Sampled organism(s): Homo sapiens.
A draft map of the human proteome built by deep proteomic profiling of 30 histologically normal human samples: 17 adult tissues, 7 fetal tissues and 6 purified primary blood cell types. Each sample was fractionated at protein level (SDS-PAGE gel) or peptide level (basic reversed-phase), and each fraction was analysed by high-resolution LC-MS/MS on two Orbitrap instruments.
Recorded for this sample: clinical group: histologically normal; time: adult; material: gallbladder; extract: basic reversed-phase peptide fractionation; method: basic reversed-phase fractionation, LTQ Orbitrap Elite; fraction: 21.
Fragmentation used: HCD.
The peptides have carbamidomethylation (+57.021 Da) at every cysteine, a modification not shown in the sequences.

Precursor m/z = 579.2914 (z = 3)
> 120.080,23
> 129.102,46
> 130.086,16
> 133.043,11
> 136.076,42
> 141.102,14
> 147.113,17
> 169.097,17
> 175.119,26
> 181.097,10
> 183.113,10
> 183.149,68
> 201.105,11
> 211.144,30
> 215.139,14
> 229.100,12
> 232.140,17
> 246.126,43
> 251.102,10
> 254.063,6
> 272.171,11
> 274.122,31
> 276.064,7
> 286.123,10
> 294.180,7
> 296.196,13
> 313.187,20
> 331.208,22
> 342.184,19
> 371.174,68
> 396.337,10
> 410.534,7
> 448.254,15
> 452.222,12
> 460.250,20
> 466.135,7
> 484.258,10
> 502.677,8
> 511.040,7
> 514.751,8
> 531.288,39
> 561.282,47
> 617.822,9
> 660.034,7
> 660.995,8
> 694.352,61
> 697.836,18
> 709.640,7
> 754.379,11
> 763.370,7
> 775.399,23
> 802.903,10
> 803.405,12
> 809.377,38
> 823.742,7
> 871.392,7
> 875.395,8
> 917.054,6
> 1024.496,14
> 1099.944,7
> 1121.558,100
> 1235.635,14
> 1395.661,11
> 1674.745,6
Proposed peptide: MPICLPSKN[Deamidated]YAEVGR
Estimated confidence: 0.99
Mods: deamidation on N9
Chemical formula: C75H122N20O23S2
Theoretical neutral mass: 1734.8433 Da
Mass error: +5.2 ppm
Cleavages seen: 13 of 14
Protein match: Haptoglobin-related protein (HPR, P00739)
Taxon: Homo sapiens
Measured neutral mass: 1734.852 Da
Order taken from the database: S7-K8
Assignments: immonium C(cam) 133.043, immonium Y 136.076, y1 175.119, int(PI-CO) 183.149, a2 201.105, int(PI) 211.144, b2 229.100, y2 232.140, int(IC-CO) 246.126, int(IC) 274.122, int(PSK) 313.187, y3 331.208, b3 342.184, int(PIC) 371.174, y4 460.250, int(PICL) 484.258, y5 531.288, y10^2+ 561.282, y11^2+ 617.822, y6 694.352, y12^2+ 697.836, y13^2+ 754.379, y14^2+ 802.903, y14^2+ 13C 803.405, y7 809.377, y9 1024.496, y10 1121.558